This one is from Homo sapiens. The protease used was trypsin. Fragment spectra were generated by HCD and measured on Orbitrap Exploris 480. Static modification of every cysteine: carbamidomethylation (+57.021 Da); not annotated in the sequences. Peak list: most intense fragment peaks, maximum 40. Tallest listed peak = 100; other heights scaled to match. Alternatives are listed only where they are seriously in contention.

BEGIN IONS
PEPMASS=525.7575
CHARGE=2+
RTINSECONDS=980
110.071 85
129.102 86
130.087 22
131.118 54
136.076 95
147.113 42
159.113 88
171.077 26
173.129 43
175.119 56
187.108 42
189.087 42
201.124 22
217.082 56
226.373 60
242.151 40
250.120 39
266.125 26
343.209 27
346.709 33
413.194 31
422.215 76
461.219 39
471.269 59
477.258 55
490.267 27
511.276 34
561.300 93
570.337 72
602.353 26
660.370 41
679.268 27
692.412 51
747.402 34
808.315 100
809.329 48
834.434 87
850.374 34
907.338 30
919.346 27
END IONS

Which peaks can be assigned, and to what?
175.119 [y1]; 189.087 [a2]; 217.082 [b2]; 490.267 [y4]; 561.300 [y5]; 660.370 [y6]; 747.402 [y7]; 834.434 [y8]

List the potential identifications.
{"TDSSVASEVR": "99%"}

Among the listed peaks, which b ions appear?
b2.